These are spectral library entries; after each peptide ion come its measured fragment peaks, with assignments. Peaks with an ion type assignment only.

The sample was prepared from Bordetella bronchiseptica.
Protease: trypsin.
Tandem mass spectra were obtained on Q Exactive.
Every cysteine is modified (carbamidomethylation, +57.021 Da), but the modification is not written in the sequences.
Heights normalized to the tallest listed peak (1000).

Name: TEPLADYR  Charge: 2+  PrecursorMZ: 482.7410
-----
102.055, 119 imm. E
136.076, 201 imm. Y
158.093, 74 y1-NH3
175.119, 284 y1
183.150, 427 internal-PL-CO
203.103, 601 a2
211.144, 176 internal-PL
231.098, 134 b2
321.156, 56 y2-NH3
338.183, 1000 y2
397.207, 69 internal-PLAD
524.248, 274 y4
637.331, 292 y5
734.384, 463 y6
-----
Confidence in the match: 99%

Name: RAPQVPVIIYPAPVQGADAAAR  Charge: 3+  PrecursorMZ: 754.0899
-----
101.071, 102 imm. Q
136.076, 1000 imm. Y
141.103, 131 internal-AP-CO
169.097, 223 internal-AP
169.134, 345 internal-VP-CO
175.119, 199 y1
186.088, 62 internal-QG
197.129, 223 internal-VP
199.180, 108 internal-II-CO
214.119, 79 internal-AAA
227.175, 103 internal-II
233.127, 70 internal-YP-CO
261.123, 81 internal-YP
325.188, 108 internal-PQV
388.231, 240 y4
552.327, 186 b5
631.314, 183 y7
742.349, 80 y8-NH3
748.447, 352 b7
759.376, 223 y8
858.443, 107 y9
861.532, 532 b8
946.624, 191 a9
955.495, 397 y10
974.615, 275 b9
1026.524, 136 y11
1123.586, 727 y12
1137.674, 172 b10
1286.648, 102 y13
1305.769, 102 b12
-----
Confidence in the match: 99%